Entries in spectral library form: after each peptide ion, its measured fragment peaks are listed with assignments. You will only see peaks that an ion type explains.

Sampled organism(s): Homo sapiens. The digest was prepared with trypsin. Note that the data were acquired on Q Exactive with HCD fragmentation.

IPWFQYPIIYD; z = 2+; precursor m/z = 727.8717
'120.080': 7 <immonium F>,
'136.075': 100 <immonium Y>,
'159.090': 6 <immonium W>,
'183.148': 5 <a2+>,
'211.143': 6 <b2+>,
'249.159': 9 <int IY-CO>,
'256.142': 8 <int PW-CO>,
'276.133': 4 <int FQ>,
'277.153': 4 <int IY>,
'284.138': 7 <int PW>,
'297.107': 26 <y2+>,
'431.204': 7 <int PWF>,
'559.265': 11 <int PWFQ>,
'672.345': 10 <b5+>,
'722.321': 11 <int PWFQY>,
'835.407': 20 <b6+>,
'1045.541': 6 <b8+>
Posterior probability: 0.99

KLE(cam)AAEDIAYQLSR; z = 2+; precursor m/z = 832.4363
'129.112': 5 <immonium R>,
'136.075': 27 <immonium Y>,
'158.092': 5 <y1-NH3+>,
'175.118': 35 <y1+>,
'183.076': 5 <int AE-H2O>,
'201.086': 5 <int AE>,
'201.122': 3 <int LS>,
'214.190': 6 <a2+>,
'224.175': 17 <b2-H2O+>,
'225.159': 6 <b2-NH3+>,
'230.112': 7 <int E(cam)A-CO>,
'240.097': 7 <int E(cam)A-H2O>,
'242.186': 18 <b2+>,
'258.107': 15 <int E(cam)A>,
'262.151': 13 <y2+>,
'272.159': 6 <int LE(cam)-CO>,
'292.128': 4 <int YQ>,
'300.155': 23 <int LE(cam)>,
'311.133': 4 <int E(cam)AA-H2O>,
'316.112': 5 <int AED>,
'329.144': 9 <int E(cam)AA>,
'363.164': 6 <int AYQ>,
'371.191': 14 <int LE(cam)A>,
'375.235': 11 <y3+>,
'400.254': 4 <a3+>,
'410.238': 44 <b3-H2O+>,
'428.248': 20 <b3+>,
'471.295': 6 <a4+>,
'481.273': 7 <b4-H2O+>,
'486.267': 4 <y4-NH3+>,
'499.287': 14 <b4+>,
'503.293': 15 <y4+>,
'542.324': 6 <a5+>,
'552.312': 3 <b5-H2O+>,
'570.319': 13 <b5+>,
'666.355': 23 <y5+>,
'699.363': 6 <b6+>,
'737.391': 40 <y6+>,
'814.397': 10 <b7+>,
'823.928': 5 <precursor-NH3++>,
'850.476': 55 <y7+>,
'927.479': 4 <b8+>,
'965.503': 46 <y8+>,
'998.509': 7 <b9+>,
'1076.544': 5 <y9-H2O+>,
'1094.545': 47 <y9+>,
'1165.580': 73 <y10+>,
'1236.618': 100 <y11+>,
'1422.685': 55 <y12+>,
'1535.765': 35 <y13+>
Posterior probability: 0.90